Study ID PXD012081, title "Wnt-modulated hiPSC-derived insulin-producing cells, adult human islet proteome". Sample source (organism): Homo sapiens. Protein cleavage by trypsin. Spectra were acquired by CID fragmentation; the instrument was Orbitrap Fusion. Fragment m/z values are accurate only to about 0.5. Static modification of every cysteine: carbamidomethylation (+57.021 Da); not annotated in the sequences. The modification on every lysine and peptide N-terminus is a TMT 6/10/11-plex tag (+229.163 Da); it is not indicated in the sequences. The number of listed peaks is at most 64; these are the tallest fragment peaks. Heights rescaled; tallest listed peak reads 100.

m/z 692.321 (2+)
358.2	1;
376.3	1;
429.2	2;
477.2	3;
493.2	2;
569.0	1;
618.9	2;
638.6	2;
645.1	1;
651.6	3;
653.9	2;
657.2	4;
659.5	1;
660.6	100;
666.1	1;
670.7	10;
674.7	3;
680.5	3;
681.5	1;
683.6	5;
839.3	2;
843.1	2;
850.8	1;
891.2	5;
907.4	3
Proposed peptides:
1) QTWMDNM[Oxidation]GR (prob. 45%)
2) QTWM[Oxidation]DNMGR (prob. 45%)
Positional isomers that this scan does not fully resolve.
Source protein: DNA topoisomerase 2-alpha (TOP2A, P11388) | Organism: Homo sapiens | Neutral mass: 1382.627 Da
Peaks accounted for, assuming the first: 493.2 -> y4, 891.2 -> b5, 907.4 -> y7-H2O